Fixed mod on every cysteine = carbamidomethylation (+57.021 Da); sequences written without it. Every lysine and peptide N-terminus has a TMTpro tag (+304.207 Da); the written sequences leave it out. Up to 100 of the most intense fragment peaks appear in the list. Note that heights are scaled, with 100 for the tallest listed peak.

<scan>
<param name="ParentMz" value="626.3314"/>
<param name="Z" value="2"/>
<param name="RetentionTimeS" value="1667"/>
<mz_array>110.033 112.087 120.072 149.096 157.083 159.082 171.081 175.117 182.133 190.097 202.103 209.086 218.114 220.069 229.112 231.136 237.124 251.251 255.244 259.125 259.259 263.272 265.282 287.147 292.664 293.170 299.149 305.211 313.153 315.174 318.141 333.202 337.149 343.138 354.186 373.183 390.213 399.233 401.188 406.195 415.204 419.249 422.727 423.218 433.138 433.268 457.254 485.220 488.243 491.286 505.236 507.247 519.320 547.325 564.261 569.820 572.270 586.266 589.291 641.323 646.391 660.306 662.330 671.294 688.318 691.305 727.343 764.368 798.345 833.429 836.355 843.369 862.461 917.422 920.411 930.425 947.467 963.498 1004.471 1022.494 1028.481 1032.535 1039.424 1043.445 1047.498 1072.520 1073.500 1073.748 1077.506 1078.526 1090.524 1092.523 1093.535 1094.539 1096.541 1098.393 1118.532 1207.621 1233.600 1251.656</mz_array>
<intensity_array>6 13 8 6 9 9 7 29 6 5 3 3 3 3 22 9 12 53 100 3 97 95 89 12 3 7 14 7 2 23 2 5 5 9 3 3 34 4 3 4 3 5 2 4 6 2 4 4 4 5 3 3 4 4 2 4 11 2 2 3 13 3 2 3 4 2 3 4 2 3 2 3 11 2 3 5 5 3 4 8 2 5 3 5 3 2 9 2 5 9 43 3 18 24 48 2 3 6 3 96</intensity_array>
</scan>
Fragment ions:
y1 +R	175.117
y3 +TN	390.213
y4 +D	505.236
b1 +N	419.249
b2 +Q	547.325
b3 +V	646.391
b5 +TD	862.461
b6 +T	963.498
y3-NH3	373.183
y6-NH3	688.318
a2	519.320
prec	1251.656
imm(R-NH3)	112.087
Rank 1: NQVTDTNR
ID confidence: high, 90%
Other possibilities: none
Formula: C44[13C]7H87N15[15N]2O19; Monoisotopic mass: 1250.6540 Da; Precursor mass error: -4.6 ppm; Intensity explained: 19%; Backbone bonds with an ion: 7 of 7; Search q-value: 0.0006; Measured neutral mass: 1250.648 Da; Order taken from the database: none

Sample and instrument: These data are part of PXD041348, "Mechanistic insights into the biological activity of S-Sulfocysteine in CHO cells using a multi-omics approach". Species of origin: Cricetulus griseus. The sample: run type: fraction series; strain: CHO-K1 GS; material: cells; extract: tryptic peptides, high pH reversed-phase fraction; fraction: fraction 1. Digested with trypsin. Note that the instrument was timsTOF Pro.